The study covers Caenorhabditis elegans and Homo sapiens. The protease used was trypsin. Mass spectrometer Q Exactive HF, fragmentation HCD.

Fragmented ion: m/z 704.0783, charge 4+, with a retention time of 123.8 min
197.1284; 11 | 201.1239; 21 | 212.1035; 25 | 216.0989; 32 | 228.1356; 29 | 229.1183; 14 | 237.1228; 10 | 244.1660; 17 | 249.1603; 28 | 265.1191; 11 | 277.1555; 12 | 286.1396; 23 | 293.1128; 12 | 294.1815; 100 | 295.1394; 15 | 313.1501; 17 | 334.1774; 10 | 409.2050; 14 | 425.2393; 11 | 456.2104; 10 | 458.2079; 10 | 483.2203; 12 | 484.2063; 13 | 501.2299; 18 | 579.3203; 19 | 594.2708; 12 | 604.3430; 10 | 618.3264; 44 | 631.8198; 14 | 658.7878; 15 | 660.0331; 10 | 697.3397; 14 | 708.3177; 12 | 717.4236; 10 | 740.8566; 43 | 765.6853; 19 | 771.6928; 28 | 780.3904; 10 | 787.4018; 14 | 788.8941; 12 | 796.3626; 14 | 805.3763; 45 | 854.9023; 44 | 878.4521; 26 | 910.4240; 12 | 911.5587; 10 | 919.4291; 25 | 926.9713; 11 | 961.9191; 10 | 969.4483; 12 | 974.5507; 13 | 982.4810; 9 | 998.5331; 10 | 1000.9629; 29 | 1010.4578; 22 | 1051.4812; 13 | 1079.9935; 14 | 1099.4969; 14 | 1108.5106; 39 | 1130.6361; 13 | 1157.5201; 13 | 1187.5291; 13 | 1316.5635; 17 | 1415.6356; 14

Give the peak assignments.
- 294.1815: y2 +FK
- 409.2050: y3 +D
- 579.3203: y5 +GL
- 787.4018: y7 +HA
- 631.8198: y11²⁺
- 697.3397: y12²⁺ +M
- 740.8566: y13²⁺ +S
- 805.3763: y14²⁺ +E
- 854.9023: y15²⁺ +V
- 919.4291: y16²⁺ +E
- 1000.9629: y17²⁺ +Y
- 1051.4812: y18²⁺ +T
- 1079.9935: y19²⁺ +G
- 1108.5106: y20²⁺ +G
- 771.6928: y21³⁺ +P
- 286.1396: b3 +GDL
- 501.2299: b5 +NT
- 277.1555: y2-NH3
- 910.4240: y16-H2O²⁺
- 1099.4969: y20-H2O²⁺
- 483.2203: b5-H2O
- 484.2063: b5-NH3
- 1187.5291: b12-NH3
- 1316.5635: b13-NH3
- 201.1239: internal-DL-CO
- 212.1035: internal-PGG
- 216.0989: internal-NT
- 228.1356: internal-LN
- 229.1183: internal-DL
- 237.1228: internal-TY-CO
- 265.1191: internal-TY
- 293.1128: internal-YE
- 295.1394: internal-NTP-H2O
- 313.1501: internal-NTP

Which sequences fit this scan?
GDLNTPGGTYEVESMGFRDHAGLDFK - secure, 99%

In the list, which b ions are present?
b3 and b5.

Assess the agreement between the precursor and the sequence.
Calc. m/z 704.0763, error +2.8 ppm.